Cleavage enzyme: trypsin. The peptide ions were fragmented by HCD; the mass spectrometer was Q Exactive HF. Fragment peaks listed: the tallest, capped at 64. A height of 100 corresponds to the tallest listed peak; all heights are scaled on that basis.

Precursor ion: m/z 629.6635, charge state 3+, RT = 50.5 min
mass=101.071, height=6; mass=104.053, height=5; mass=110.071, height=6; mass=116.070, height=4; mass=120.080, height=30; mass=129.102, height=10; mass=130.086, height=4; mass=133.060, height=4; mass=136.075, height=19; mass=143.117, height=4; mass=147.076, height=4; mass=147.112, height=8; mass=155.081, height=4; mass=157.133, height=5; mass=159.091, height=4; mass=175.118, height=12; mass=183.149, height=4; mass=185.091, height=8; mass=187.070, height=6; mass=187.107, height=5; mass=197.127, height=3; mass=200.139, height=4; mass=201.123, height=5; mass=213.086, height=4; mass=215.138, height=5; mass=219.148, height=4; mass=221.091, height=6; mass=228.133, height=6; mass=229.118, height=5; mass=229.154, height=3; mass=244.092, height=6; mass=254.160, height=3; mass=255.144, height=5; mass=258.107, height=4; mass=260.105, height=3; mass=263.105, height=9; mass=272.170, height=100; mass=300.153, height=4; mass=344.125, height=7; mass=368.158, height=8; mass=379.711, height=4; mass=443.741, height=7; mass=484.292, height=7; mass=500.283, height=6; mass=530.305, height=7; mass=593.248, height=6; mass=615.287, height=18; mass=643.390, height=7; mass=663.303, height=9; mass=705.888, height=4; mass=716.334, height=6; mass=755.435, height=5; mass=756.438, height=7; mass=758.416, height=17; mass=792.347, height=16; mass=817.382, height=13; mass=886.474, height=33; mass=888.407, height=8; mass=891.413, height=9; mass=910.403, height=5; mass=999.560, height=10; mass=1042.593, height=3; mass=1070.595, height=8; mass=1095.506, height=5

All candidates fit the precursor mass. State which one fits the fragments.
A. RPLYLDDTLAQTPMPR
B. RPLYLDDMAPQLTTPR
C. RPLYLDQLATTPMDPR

Option: C; peptide: RPLYLDQLATTPMDPR. A count of matched b and y ions gives 7 for A, 7 for B and 15 for C.

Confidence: very high
Annotation: 101.07 (immonium Q), 104.05 (immonium M), 136.08 (immonium Y), 175.12 (y1), 185.09 (int. DP-CO), 201.12 (int. LD-CO), 213.09 (int. DP), 229.12 (int. LD), 244.09 (int. DQ), 254.16 (b2), 255.14 (y2-NH3), 272.17 (y2), 300.15 (int. TTP), 344.13 (int. PMD), 379.71 (b6++), 443.74 (b7++), 500.28 (b8++), 530.31 (b4), 615.29 (y5), 643.39 (b5), 716.33 (y6), 758.42 (b6), 817.38 (y7), 886.47 (b7), 999.56 (b8), 1042.59 (a9), 1070.60 (b9)